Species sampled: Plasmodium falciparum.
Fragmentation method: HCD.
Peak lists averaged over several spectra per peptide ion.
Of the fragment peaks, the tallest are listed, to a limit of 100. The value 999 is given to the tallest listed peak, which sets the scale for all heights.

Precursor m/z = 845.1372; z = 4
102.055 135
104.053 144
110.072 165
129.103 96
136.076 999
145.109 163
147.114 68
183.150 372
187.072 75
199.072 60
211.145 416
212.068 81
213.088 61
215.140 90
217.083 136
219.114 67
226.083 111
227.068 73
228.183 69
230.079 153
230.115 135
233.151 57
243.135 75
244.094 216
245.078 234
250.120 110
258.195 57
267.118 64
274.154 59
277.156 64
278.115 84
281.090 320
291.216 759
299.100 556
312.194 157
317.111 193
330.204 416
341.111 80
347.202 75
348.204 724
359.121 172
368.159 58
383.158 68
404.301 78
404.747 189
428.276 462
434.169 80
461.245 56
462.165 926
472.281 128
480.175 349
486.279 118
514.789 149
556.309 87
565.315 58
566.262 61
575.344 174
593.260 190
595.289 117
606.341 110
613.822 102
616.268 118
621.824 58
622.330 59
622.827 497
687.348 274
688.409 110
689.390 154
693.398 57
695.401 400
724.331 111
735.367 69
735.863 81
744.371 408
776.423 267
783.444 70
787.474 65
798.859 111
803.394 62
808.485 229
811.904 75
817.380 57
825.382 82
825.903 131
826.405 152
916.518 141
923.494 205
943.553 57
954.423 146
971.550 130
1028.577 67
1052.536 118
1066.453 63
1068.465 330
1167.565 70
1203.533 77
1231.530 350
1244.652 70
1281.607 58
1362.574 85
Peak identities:
102.055 imm. E
104.053 imm. M
110.072 imm. H
136.076 imm. Y
145.109 whole tag
187.072 int(AD)
199.072 int(TD-18)
217.083 int(TD)
226.083 int(EN-18)
227.068 int(DE-18)
230.079 int(ND)
244.094 int(EN)
245.078 int(DE)
250.120 int(NY-28)
277.156 int(LY)
278.115 int(NY)
291.216 y1
341.111 int(DEN-18)
348.204 b3^2+
359.121 int(DEN)
404.747 b4^2+
428.276 y2
486.279 b5^2+
514.789 b6^2+
556.309 b7-18^2+
565.315 b7^2+
575.344 y3
613.822 b8-18^2+
622.827 b8^2+
687.348 b9^2+
689.390 y4
695.401 b3
735.367 b10-18^2+
735.863 b10-17^2+
744.371 b10^2+
776.423 y5
798.859 y12^2+
808.485 b4
825.903 b11^2+
826.405 b11^2+ 13C
923.494 y6
943.553 a5
971.550 b5
1028.577 b6
1052.536 y7
1167.565 y8
1244.652 b8
1281.607 y9
Top hit: (+144.10)-K(+144.10)YDLYGTDENYMADENDEFSNFHK(+144.10)
Certainty: confident
Modified residues: an iTRAQ 4-plex tag on the N-terminus, an iTRAQ 4-plex tag on K1 and an iTRAQ 4-plex tag on K24
Elemental formula: C141[13C]9H213N34[15N]3O50S
Calculated mass: 3376.5196 Da
Order not shown by the fragments: K1-D3, A13-E15